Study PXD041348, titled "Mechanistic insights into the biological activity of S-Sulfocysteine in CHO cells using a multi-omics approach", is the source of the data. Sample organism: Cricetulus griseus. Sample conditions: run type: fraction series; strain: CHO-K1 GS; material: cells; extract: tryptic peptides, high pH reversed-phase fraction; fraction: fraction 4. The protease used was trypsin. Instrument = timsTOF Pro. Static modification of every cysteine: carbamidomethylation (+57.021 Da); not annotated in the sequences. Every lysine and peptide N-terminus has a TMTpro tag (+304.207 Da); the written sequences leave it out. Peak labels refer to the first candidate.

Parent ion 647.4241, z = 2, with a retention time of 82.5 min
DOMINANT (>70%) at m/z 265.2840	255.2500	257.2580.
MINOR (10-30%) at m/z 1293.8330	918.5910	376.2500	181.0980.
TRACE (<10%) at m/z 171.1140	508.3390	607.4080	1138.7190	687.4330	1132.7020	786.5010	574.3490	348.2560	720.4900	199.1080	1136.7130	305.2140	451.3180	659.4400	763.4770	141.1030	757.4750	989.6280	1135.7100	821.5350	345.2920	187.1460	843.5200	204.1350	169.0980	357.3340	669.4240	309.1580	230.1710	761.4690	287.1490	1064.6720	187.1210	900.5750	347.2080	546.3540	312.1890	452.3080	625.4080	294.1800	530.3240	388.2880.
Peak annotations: 451.3180 (y1); 508.3390 (y2); 607.4080 (y3); 720.4900 (y4); 821.5350 (y5); 918.5910 (y6); 376.2500 (b1); 574.3490 (b3); 687.4330 (b4); 786.5010 (b5); 843.5200 (b6); 900.5750 (y6-18); 669.4240 (b4-18); 348.2560 (a1); 546.3540 (a3); 659.4400 (a4); 1293.8330 (prec); 305.2140 (whole tag)
First choice: APTIVGK (almost certain, 99%)
Modified residues: only the fixed ones; Precursor mass error: +1.8 ppm; Intensity explained: 24%; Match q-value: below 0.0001; From protein: Dolichyl-diphosphooligosaccharide--protein glycosyltransferase 48 kDa subunit (Ddost, G3H9T1); Taxon: Cricetulus griseus